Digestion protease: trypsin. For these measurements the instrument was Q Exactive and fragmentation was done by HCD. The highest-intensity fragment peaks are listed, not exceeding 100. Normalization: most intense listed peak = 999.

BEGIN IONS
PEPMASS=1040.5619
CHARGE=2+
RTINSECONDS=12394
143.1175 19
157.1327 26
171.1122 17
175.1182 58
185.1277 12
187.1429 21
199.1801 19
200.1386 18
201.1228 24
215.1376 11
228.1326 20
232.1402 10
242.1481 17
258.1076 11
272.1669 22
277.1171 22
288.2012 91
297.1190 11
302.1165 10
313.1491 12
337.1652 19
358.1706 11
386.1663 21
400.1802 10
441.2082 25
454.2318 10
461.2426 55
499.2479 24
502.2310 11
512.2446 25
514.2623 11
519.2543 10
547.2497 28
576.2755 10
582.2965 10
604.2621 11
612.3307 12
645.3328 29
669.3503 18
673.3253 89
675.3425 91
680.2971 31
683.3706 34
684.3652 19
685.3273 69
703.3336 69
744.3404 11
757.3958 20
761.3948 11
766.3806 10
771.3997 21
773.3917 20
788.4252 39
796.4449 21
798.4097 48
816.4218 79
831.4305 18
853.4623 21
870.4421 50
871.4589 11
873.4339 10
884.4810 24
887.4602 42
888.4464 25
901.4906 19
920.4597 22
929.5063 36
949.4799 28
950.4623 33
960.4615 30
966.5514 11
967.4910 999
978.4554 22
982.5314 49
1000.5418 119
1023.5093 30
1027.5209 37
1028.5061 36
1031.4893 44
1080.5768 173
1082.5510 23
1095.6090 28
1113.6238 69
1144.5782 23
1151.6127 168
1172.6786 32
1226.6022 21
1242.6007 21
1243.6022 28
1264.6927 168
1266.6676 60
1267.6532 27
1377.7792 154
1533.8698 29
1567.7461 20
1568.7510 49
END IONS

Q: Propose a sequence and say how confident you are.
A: FGIGGDGVILALPPQGQGDLR
Estimated confidence: almost certain, 99%

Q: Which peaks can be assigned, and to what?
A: 143.1175: int. GI-CO | 157.1327: int. LA-CO | 171.1122: int. GI | 175.1182: y1 | 185.1277: int. LA | 228.1326: int. GIG | 288.2012: y2 | 519.2543: a6 | 547.2497: b6 | 645.3328: y6 | 675.3425: a8 | 685.3273: b8-H2O | 703.3336: b8 | 773.3917: y7 | 788.4252: a9 | 798.4097: b9-H2O | 816.4218: b9 | 853.4623: y17^2+ | 870.4421: y8 | 929.5063: b10 | 949.4799: y9-H2O | 950.4623: y9-NH3 | 967.4910: y9 | 982.5314: b11-H2O | 1000.5418: b11 | 1080.5768: y10 | 1095.6090: b12-H2O | 1113.6238: b12 | 1151.6127: y11 | 1264.6927: y12 | 1377.7792: y13 | 1533.8698: y15

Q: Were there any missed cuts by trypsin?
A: No, none.

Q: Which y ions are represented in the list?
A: y1, y2, y6, y7, y8, y9, y10, y11, y12, y13, y15 and y17.

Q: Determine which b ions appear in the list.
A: b6, b8, b9, b10, b11 and b12.